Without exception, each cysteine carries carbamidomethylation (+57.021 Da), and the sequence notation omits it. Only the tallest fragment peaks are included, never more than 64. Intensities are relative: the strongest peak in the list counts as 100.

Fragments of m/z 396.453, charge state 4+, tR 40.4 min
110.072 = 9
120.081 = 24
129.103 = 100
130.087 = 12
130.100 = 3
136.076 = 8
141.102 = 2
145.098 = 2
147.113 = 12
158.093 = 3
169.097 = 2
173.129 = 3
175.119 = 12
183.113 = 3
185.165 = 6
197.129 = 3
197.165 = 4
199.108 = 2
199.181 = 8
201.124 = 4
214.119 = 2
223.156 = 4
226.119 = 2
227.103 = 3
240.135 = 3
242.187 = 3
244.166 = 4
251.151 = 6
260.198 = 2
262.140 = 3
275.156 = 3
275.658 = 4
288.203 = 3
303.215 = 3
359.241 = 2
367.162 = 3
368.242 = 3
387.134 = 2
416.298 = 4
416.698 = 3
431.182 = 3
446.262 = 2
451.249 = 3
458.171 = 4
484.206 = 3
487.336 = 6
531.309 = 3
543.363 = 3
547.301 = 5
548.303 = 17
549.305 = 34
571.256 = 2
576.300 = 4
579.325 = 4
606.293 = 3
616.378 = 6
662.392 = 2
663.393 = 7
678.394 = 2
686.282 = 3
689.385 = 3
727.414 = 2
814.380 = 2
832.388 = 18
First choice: M[Oxidation]TKEDAFQEAIRK
Match probability: 99%
Modifications: oxidation on M1; Monoisotopic mass: 1581.7821 Da; Intensity explained: 40%; Bond coverage: 5 of 12; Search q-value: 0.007; Taxon: Mus musculus
Peak identities: immonium F 120.081 | y1-H2O 129.103 | y1-NH3 130.087 | y1 147.113 | y2 303.215 | y3 416.298 | y4 487.336 | y5 616.378 | y6-NH3 727.414

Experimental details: Material from Mus musculus was analysed. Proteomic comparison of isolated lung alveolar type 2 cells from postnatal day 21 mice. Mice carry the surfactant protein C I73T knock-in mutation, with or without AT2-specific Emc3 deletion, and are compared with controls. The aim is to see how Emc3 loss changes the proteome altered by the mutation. Sample conditions: strain: C57BL/6J; material: isolated lung alveolar type 2 cells; genotype: Sftpc I73T knock-in with Emc3 deletion in AT2 cells (I73T/CreERT;Emc3 flox/flox). Cleavage enzyme: trypsin. MS2 spectra: HCD, acquired on Q Exactive HF.